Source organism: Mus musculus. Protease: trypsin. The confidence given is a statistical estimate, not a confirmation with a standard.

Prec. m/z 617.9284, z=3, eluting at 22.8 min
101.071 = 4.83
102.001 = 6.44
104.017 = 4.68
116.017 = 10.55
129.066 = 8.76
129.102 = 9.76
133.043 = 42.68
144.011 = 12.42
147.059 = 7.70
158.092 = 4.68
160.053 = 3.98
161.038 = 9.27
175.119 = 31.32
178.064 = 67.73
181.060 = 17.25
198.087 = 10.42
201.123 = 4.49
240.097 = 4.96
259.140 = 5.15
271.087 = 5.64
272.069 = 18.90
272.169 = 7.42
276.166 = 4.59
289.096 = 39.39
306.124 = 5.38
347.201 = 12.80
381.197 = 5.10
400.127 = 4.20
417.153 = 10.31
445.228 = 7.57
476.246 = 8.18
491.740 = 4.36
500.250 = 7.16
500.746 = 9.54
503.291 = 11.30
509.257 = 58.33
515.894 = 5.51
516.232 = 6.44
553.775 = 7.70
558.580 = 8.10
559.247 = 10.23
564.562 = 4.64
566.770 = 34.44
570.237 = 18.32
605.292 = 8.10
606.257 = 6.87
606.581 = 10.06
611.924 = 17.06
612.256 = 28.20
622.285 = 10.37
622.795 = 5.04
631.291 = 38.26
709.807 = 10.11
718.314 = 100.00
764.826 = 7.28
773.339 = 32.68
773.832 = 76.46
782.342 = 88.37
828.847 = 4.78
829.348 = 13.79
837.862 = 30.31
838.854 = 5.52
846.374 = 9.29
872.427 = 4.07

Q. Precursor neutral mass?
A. Subtract 1.00728 from the m/z and multiply the result by 3: 1850.763 Da.

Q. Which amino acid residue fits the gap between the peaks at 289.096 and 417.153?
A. The step is 128.057; glutamine (Q) has residue mass 128.059 and matches it.

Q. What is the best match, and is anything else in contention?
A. C(cam)QQC(pam)EDQQREEATR (prob. 90%)

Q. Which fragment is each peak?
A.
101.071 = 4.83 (immonium Q)
102.001 = 6.44 (?)
104.017 = 4.68 (?)
116.017 = 10.55 (?)
129.066 = 8.76 (?)
129.102 = 9.76 (?)
133.043 = 42.68 (a1)
144.011 = 12.42 (?)
147.059 = 7.70 (?)
158.092 = 4.68 (y1-NH3)
160.053 = 3.98 (?)
161.038 = 9.27 (?)
175.119 = 31.32 (y1)
178.064 = 67.73 (?)
181.060 = 17.25 (?)
198.087 = 10.42 (?)
201.123 = 4.49 (?)
240.097 = 4.96 (?)
259.140 = 5.15 (y2-NH3)
271.087 = 5.64 (b2-H2O)
272.069 = 18.90 (b2-NH3)
272.169 = 7.42 (?)
276.166 = 4.59 (y2)
289.096 = 39.39 (b2)
306.124 = 5.38 (?)
347.201 = 12.80 (y3)
381.197 = 5.10 (y6 2+)
400.127 = 4.20 (b3-NH3)
417.153 = 10.31 (b3)
445.228 = 7.57 (y7 2+)
476.246 = 8.18 (y4)
491.740 = 4.36 (?)
500.250 = 7.16 (y8-H2O 2+)
500.746 = 9.54 (y8-NH3 2+)
503.291 = 11.30 (?)
509.257 = 58.33 (y8 2+)
515.894 = 5.51 (?)
516.232 = 6.44 (?)
553.775 = 7.70 (?)
558.580 = 8.10 (?)
559.247 = 10.23 (?)
564.562 = 4.64 (?)
566.770 = 34.44 (y9 2+)
570.237 = 18.32 (?)
605.292 = 8.10 (y5)
606.257 = 6.87 (?)
606.581 = 10.06 (?)
611.924 = 17.06 (precursor-H2O 3+)
612.256 = 28.20 (precursor-NH3 3+)
622.285 = 10.37 (y10-H2O 2+)
622.795 = 5.04 (?)
631.291 = 38.26 (y10 2+)
709.807 = 10.11 (y11-NH3 2+)
718.314 = 100.00 (y11 2+)
764.826 = 7.28 (?)
773.339 = 32.68 (y12-H2O 2+)
773.832 = 76.46 (y12-NH3 2+)
782.342 = 88.37 (y12 2+)
828.847 = 4.78 (?)
829.348 = 13.79 (?)
837.862 = 30.31 (y13-NH3 2+)
838.854 = 5.52 (?)
846.374 = 9.29 (y13 2+)
872.427 = 4.07 (y7-NH3)

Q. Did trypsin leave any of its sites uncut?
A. The sequence shows 1: after R9.

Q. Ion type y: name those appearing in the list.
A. y1, y2, y3, y4, y5, y6, y7, y8, y9, y10, y11, y12 and y13.

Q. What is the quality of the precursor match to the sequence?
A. Since the calculated m/z is 617.9285, the error works out to -0.1 ppm.